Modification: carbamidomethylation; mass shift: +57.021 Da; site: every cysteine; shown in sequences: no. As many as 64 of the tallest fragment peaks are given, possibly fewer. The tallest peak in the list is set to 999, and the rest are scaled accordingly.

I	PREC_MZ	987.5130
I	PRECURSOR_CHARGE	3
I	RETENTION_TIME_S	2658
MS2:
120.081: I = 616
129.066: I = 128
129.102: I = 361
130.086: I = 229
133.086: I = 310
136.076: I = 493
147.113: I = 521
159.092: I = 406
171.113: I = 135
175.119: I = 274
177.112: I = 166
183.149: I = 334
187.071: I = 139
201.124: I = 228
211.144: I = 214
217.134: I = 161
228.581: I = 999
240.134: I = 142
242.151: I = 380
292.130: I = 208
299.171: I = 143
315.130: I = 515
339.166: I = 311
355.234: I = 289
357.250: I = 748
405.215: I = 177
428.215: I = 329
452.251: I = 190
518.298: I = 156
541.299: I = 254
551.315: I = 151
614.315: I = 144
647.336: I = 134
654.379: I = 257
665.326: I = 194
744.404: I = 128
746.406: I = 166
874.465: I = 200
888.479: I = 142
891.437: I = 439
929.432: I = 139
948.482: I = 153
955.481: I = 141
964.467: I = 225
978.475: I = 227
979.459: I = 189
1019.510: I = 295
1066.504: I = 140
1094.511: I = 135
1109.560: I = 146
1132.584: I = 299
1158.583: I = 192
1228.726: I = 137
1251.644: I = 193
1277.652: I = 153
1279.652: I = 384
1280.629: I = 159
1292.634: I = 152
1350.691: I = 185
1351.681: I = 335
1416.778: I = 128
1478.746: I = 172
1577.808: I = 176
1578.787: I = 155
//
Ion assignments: 147.11 is y1 +K, 357.25 is y3 +PI, 744.40 is y6 +CNL, 891.44 is y7 +M(+15.99), 1019.51 is y8 +Q, 1132.58 is y9 +L, 1279.65 is y10 +F, 1350.69 is y11 +A, 1478.75 is y12 +Q, 1577.81 is y13 +V, 187.07 is b2 +GE, 315.13 is b3 +Q, 428.22 is b4 +I, 541.30 is b5 +L, 654.38 is b6 +L, 129.10 is y1-H2O, 130.09 is y1-NH3, 299.17 is int AVQ, 355.23 is int QIL, 120.08 is Imm-F
Plausible peptides:
* GEQILLSDNAASLAVQAFLQM(+15.99)CNLPIK, 0.99
Chemical formula: C129H214N34O41S2
Precursor error: +0.8 ppm
Taxon: Homo sapiens
Order not shown by the fragments: G1-E2, S7-A14, C22-L24, P25-I26

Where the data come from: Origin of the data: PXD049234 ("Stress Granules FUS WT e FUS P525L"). The sample was obtained from Homo sapiens. The study characterises the protein content of stress granules in a neural human cell model carrying wild-type FUS or the ALS-linked FUS P525L mutant. Stress granules induced by arsenite were immunoprecipitated through GFP-tagged G3BP1, with beads-only controls, in triplicate. Recorded for this sample: material: stress granule immunoprecipitate; genotype: FUS P525L; treatment: anti-GFP pull-down (GFP-G3BP1); stress: sodium arsenite 0.5 mM. Enzyme used for proteolysis: trypsin. Instrument used: Orbitrap Exploris 480. Fragmentation used: HCD.